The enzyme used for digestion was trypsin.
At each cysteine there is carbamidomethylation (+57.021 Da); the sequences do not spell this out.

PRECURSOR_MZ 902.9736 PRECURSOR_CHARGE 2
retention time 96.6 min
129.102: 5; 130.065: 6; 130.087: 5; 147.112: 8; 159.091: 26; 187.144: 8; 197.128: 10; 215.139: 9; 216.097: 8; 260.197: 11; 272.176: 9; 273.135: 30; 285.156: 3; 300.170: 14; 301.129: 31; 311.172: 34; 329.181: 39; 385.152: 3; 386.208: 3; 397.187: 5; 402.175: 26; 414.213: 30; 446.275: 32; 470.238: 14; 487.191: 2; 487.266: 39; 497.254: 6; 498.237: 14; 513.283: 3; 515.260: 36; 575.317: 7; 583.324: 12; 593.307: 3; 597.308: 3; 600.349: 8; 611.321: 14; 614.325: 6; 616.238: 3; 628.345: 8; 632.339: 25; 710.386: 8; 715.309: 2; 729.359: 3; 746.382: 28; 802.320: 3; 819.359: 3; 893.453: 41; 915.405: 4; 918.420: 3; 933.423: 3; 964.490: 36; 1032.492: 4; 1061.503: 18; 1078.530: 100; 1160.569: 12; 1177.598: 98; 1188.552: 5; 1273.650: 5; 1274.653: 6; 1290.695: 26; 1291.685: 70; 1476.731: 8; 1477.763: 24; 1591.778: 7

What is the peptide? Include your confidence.
LTNWLVNAFNGEWLK (confidence 0.99)

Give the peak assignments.
y(9)	1078.530
y(10)	1177.598
y(7)	893.453
a(4)	487.266
b(3)	329.181
b(4)	515.260
y(8)	964.490
b(3)-H2O	311.172
y(3)	446.275
internal-NW	301.129
internal-NWL	414.213
internal-NW-CO	273.135
y(6)	746.382
internal-TNW	402.175
imm(W)	159.091
y(5)	632.339
y(9)-NH3	1061.503
b(5)-NH3	611.321
b(4)-NH3	498.237
internal-WL	300.170
y(10)-NH3	1160.569
y(2)	260.197
b(2)-H2O	197.128
internal-WL-CO	272.176
b(2)	215.139
internal-TN	216.097
y(1)	147.112
a(5)	600.349
b(5)	628.345
b(6)-NH3	710.386
a(2)	187.144
y(4)	575.317
b(4)-H2O	497.254
y(5)-H2O	614.325
y(11)-NH3 isotope	1274.653
y(1)-H2O	129.102
y(1)-NH3	130.087
y(11)-NH3	1273.650
y(6)-NH3	729.359
internal-VNA	285.156
internal-NWLV	513.283
internal-NGEW	487.191